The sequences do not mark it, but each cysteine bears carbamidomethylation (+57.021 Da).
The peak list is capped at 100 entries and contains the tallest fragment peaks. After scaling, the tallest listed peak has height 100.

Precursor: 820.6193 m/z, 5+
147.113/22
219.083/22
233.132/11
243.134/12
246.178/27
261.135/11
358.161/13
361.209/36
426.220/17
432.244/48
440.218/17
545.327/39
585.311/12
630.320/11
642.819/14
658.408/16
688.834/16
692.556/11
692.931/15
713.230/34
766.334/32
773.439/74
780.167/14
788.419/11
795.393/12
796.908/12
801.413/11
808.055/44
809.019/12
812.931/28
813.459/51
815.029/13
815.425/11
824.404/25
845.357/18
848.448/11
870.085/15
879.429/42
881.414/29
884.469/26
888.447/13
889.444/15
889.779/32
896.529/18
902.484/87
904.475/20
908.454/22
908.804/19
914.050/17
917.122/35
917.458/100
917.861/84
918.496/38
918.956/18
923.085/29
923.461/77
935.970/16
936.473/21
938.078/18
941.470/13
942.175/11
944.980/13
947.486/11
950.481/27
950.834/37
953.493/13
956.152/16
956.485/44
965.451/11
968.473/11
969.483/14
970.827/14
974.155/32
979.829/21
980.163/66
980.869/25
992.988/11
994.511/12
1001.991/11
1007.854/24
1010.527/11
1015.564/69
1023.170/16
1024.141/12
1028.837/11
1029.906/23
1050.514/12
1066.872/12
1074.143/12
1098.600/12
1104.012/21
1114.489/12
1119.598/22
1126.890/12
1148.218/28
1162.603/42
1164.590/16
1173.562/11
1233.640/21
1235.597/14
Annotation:
  147.11 y1
  246.18 y2
  361.21 y3
  432.24 y4
  545.33 y5
  658.41 y6
  773.44 y7
  902.48 y8
  1015.56 y9
  1162.60 y10
  1233.64 y11
  766.33 b6
  879.43 b7
  440.22 b7^2
  968.47 b17^2
  1235.60 b21^2
  889.44 b23^3
  956.15 b25^3
  979.83 b26^3
  1028.84 b27^3
  884.47 y8-H2O
  1098.60 y10-CH4SO
  815.43 b7-CH4SO
  358.16 int LED
  889.78 b23^3 13C
  956.49 b25^3 13C
  980.16 b26^3 13C
ID: FEKM(ox)DVLPGPPHEVLETYKNEPVTVAM(ox)LEDLIADVK
ID confidence: probable
PTMs: oxidation on M4 and oxidation on M27 | Elemental formula: C184H292N42O59S2 | Calculated monoisotopic mass: 4098.0581 Da | From protein: Splicing factor Cactin (TGME49_244380, S8GPP8) | Protein positions: 194-229 | Species: Toxoplasma gondii | Measured neutral mass: 4098.060 Da | Order not shown by the fragments: F1-V6, P8-T17, Y18-E21, P22-V23, T24-V25

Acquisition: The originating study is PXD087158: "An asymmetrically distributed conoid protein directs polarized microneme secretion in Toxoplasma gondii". The origin of the sample is Toxoplasma gondii ME49. Sample details: extract: streptavidin enrichment of biotinylated proteins, in-gel tryptic digest. The peptides come from proteins digested with trypsin.